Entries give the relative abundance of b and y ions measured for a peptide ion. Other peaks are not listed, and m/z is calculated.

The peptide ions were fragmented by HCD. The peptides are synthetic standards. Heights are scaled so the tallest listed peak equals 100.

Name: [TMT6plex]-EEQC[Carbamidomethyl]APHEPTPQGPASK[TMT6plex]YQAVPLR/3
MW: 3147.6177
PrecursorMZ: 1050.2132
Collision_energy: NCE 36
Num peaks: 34
175.119 34 y1+
288.203 90 y2+
359.213 11 b1+
385.256 30 y3+
484.324 6 y4+
488.255 18 b2+
541.250 52 b7++
555.361 8 y5+
605.772 55 b8++
616.314 16 b3+
654.298 15 b9++
704.822 16 b10++
729.935 15 y11++
758.446 15 y12++
776.345 50 b4+
817.378 5 b12++
845.888 6 b13++
847.382 100 b5+
871.002 74 y14++
921.525 10 y15++
944.435 9 b6+
970.052 69 y16++
1034.573 14 y17++
1081.493 33 b7+
1103.103 7 y18++
1151.629 29 y19++
1210.536 45 b8+
1290.773 7 y9+
1333.158 7 b20++
1408.636 5 b10+
1458.863 11 y11+
1515.885 20 y12+
1740.996 22 y14+
1939.096 12 y16+

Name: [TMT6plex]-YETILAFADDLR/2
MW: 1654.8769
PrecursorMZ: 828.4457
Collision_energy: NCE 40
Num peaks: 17
175.119 25 y1+
288.203 100 y2+
393.234 12 b1+
403.230 17 y3+
518.257 2 y4+
522.276 16 b2+
589.294 2 y5+
623.324 21 b3+
736.408 19 b4+
807.400 3 y7+
849.492 13 b5+
920.529 11 b6+
1033.568 2 y9+
1067.597 2 b7+
1134.615 3 y10+
1263.658 2 y11+
1368.688 2 b10+

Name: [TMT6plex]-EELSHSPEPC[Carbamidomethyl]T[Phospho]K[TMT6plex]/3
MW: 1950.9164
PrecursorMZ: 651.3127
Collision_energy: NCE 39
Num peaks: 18
359.164 3 y3++
359.213 16 b1+
376.276 50 y1+
407.690 47 y4++
413.219 34 b5++
456.735 47 b6++
488.255 36 b2+
505.261 14 b7++
520.738 4 y6++
557.290 3 y2+
569.783 14 b8++
601.339 41 b3+
618.309 2 b9++
688.371 100 b4+
814.373 12 y4+
825.430 23 b5+
912.462 21 b6+
1040.469 5 y6+

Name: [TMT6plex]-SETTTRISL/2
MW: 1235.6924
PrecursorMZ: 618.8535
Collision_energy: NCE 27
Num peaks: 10
219.134 45 y2+
317.202 27 b1+
446.245 45 b2+
453.248 100 b6++
509.790 45 b7++
547.292 18 b3+
553.306 73 b8++
648.340 27 b4+
791.462 27 y7+
920.505 9 y8+

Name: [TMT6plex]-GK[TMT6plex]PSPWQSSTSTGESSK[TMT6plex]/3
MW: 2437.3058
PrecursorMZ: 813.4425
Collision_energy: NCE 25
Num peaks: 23
322.728 10 b2++
376.276 30 y1+
463.308 20 y2+
550.340 50 y3+
556.337 30 b6++
620.366 70 b7++
663.882 40 b8++
679.382 30 y4+
707.398 40 b9++
736.404 70 y5+
757.922 80 b10++
801.438 100 b11++
805.897 20 y13++
837.452 50 y6+
851.962 50 b12++
880.473 30 b13++
924.484 50 y7+
944.994 50 b14++
988.510 30 b15++
1025.531 30 y8+
1032.026 10 b16++
1112.563 10 y9+
1199.595 40 y10+

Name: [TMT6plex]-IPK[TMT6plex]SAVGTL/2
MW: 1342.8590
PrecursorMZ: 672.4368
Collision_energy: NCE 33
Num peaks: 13
132.102 1 y1+
233.150 3 y2+
290.171 1 y3+
343.254 100 b1+
442.802 7 b4++
478.321 30 b5++
501.313 7 y8++
527.855 55 b6++
556.366 24 b7++
606.889 40 b8++
904.567 1 y7+
955.634 2 b5+
1001.619 53 y8+